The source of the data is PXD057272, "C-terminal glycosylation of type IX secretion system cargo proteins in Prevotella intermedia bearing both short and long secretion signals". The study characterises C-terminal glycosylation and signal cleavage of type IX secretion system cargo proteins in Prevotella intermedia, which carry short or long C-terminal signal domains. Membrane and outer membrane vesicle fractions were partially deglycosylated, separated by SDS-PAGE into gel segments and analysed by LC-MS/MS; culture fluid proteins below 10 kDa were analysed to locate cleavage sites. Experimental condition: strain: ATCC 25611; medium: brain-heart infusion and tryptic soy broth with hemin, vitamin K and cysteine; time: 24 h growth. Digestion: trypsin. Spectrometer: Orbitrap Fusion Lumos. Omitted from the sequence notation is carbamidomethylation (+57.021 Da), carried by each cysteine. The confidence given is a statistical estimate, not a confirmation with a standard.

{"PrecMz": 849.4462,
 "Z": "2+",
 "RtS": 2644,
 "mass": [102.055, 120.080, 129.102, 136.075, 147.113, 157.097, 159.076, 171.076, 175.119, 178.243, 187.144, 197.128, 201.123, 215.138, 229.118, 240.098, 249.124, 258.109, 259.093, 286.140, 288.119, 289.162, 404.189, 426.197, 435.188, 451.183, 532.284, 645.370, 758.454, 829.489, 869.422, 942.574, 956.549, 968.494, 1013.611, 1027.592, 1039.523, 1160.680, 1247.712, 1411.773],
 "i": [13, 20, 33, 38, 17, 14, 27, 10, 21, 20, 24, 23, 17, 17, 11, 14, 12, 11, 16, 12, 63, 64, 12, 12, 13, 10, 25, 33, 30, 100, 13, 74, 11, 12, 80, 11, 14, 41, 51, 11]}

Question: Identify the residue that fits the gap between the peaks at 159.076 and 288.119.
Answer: Delta = 129.043; match: glutamate (E) (residue mass 129.043).

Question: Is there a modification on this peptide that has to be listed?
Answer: No, nothing to report.

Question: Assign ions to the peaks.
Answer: {"102.055": "immonium E", "120.080": "immonium F", "136.075": "immonium Y", "159.076": "b2", "175.119": "y1", "288.119": "b3", "289.162": "y2", "404.189": "y3", "451.183": "b4", "532.284": "y4", "645.370": "y5", "758.454": "y6", "829.489": "y7", "942.574": "y8", "1013.611": "y9", "1160.680": "y10", "1247.712": "y11"}

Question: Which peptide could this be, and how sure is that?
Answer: {"TGEYSFAIAILKDNR": "99%"}